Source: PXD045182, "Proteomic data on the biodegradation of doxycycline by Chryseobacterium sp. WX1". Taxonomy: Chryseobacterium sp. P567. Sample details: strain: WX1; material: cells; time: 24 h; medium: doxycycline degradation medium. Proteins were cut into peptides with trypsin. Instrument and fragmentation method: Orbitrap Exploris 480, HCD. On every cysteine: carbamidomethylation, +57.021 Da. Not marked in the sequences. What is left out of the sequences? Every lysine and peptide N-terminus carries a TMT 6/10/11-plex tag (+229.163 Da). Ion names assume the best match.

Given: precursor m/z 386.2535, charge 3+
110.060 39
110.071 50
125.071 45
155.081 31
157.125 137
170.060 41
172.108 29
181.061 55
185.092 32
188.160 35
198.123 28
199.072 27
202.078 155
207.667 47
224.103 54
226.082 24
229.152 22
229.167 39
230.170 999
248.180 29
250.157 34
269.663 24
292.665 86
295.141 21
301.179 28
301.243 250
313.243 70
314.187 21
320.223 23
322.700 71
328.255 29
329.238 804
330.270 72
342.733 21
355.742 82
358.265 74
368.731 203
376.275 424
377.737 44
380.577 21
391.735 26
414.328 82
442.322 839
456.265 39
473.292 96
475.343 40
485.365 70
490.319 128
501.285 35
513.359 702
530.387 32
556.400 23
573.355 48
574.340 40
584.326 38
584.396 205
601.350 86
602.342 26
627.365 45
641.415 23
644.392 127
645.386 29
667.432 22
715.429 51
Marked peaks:
| m/z | ion |
|---|---|
| 230.170 | tag ion |
| 442.322 | b2+ |
| 329.238 | b1+ |
| 513.359 | b3+ |
| 376.275 | y1+ |
| 301.243 | a1+ |
| 584.396 | b4+ |
| 490.319 | y2+ |
| 644.392 | y4+ |
| 473.292 | y2-NH3+ |
| 414.328 | a2+ |
| 358.265 | y1-H2O+ |
| 322.700 | y4++ |
| 485.365 | a3+ |
| 715.429 | y5+ |
| 573.355 | y3+ |
| 627.365 | y4-NH3+ |
| 155.081 | int. AT(-h2o) |
| 556.400 | a4+ |
| 667.432 | b5+ |
| 314.187 | y4-NH3++ |
| 380.577 | p-NH3+++ |
Best match: VIAAT(-h2o)NK
Match probability: 75%
Competing matches: VLAAT(-h2o)NK 15%
Mass alone cannot separate the I and L versions.
Precursor neutral mass: 1155.739 Da